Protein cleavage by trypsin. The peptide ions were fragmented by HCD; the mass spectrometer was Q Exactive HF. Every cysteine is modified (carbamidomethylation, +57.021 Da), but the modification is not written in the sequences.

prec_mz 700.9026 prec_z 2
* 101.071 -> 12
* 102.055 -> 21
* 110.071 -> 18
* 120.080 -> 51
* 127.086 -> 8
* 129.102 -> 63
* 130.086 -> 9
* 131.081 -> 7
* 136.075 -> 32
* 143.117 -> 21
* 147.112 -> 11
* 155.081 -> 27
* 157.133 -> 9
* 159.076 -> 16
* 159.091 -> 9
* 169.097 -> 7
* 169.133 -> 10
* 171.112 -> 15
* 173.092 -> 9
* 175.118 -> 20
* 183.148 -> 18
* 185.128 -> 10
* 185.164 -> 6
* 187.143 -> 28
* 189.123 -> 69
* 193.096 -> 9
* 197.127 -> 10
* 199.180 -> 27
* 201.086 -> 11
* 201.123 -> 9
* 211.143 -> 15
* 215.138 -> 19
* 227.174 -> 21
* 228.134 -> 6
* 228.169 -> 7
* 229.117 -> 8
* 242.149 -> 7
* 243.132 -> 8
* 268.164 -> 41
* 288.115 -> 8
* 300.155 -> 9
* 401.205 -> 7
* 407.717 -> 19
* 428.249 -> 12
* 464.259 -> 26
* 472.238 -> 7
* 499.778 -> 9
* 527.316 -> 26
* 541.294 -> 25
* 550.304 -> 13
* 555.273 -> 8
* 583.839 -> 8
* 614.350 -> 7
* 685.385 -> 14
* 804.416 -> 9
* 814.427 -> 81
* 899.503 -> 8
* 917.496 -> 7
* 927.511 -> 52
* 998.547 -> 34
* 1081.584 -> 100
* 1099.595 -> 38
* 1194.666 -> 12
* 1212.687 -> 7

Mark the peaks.
immonium E = 102.055 | SA-CO internal = 131.081 | AT-H2O internal = 155.081 | LA-CO internal = 157.133 | SA internal = 159.076 | y2-H2O = 171.112 | AT internal = 173.092 | LA internal = 185.128 | TI-CO internal = 187.143 | y2 = 189.123 | TI-H2O internal = 197.127 | IL-CO internal = 199.180 | AE internal = 201.086 | EV-CO internal = 201.123 | b2-NH3 = 211.143 | TI internal = 215.138 | IL internal = 227.174 | b2 = 228.169 | EV internal = 229.117 | EL internal = 243.132 | VAE internal = 300.155 | b8++ = 407.717 | b4 = 428.249 | b9++ = 464.259 | b10++ = 499.778 | b5 = 527.316 | b11-H2O++ = 541.294 | b11++ = 550.304 | b6 = 614.350 | b7 = 685.385 | b8 = 814.427 | b9 = 927.511 | b10 = 998.547 | b11-H2O = 1081.584 | b11 = 1099.595 | b12-H2O = 1194.666 | b12 = 1212.687

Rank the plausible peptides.
1) KVAEVSAELATILG, 0.99

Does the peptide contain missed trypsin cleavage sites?
1, C-terminal to K1.

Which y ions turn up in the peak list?
y2.